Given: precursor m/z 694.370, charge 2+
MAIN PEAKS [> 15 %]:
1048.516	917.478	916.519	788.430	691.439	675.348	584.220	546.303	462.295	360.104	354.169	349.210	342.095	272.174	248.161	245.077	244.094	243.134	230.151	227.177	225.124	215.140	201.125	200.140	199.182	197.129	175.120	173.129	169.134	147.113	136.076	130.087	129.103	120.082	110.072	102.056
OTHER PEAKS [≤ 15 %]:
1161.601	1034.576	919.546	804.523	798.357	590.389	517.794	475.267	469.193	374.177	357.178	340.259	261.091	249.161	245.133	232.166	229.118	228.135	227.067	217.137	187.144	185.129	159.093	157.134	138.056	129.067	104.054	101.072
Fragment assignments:
147.113  y1
248.161  y2
349.210  y3
462.295  y4
590.389  y5
691.439  y6
804.523  y7
919.546  y8
1034.576  y9
517.794  y9^2
225.124  b2
354.169  b3
469.193  b4
584.220  b5
798.357  b7
129.103  y1-H2O
130.087  y1-NH3
230.151  y2-H2O
197.129  a2
342.095  internal EDD-H2O
360.104  internal EDD
101.072  Q immonium
102.056  E immonium
Proposed sequence: [-17.0265]-QLEDDITKLTTK - secure
Formula: C60H102N14O23
Calculated monoisotopic mass: 1386.7242 Da
Explained intensity: 42%
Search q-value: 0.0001
Stretches of unproven order: Q1-L2

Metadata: Organisms in this study: Candidatus Kuenenia stuttgartensis and Candidatus Brocadia sapporoensis. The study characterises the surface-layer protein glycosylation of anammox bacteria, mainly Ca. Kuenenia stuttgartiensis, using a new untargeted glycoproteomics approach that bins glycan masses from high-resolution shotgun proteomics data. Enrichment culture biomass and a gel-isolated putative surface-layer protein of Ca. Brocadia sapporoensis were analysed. Protease used: trypsin. Setup: Q Exactive, HCD.